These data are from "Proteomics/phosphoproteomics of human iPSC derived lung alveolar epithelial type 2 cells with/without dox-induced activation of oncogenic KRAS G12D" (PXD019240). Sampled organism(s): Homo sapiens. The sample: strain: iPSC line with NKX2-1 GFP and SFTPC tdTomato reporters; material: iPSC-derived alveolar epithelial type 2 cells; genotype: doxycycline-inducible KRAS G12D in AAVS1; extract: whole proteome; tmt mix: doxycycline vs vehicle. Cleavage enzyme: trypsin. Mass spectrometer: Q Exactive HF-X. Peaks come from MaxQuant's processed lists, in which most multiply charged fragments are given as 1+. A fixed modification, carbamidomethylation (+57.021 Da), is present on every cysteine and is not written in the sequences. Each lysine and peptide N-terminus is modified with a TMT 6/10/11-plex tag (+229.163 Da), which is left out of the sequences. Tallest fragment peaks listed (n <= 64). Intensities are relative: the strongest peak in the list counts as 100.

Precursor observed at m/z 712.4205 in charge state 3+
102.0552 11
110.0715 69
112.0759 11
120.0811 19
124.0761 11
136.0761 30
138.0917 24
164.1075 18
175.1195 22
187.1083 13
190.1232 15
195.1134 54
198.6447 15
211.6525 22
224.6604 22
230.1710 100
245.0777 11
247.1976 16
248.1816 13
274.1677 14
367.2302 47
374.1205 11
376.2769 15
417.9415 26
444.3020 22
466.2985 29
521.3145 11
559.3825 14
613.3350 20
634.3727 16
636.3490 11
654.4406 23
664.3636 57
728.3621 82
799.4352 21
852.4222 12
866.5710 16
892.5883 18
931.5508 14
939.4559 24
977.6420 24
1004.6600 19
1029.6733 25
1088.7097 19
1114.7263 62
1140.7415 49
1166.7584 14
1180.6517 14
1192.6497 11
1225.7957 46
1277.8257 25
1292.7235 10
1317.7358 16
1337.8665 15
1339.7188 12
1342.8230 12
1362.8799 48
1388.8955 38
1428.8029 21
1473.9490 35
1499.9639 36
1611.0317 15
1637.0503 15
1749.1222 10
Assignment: TIPLYNLTGLSVSNGK
Certainty: probable, 90%
Mods: only the fixed ones
Monoisotopic mass: 2134.2403 Da
Mass error: -0.3 ppm
Intensity explained: 17%
Bonds covered: 6 of 15
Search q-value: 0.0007
From protein: Unconventional myosin-Id (MYO1D, O94832)
Residues: 898-913
Organism: Homo sapiens
Neutral mass: 2134.240 Da
Residues whose order the peaks leave open: T1-I2, P3-L4, Y5-N6, L7-S11, S13-G15
Ion assignments:
| m/z | ion |
|---|---|
| 230.1710 | tag ion |
| 367.2302 | y5++ |
| 136.0761 | imm Y |
| 654.4406 | b4+ |
| 444.3020 | b2+ |
| 634.3727 | y4+ |
| 376.2769 | y1+ |
| 931.5508 | b6+ |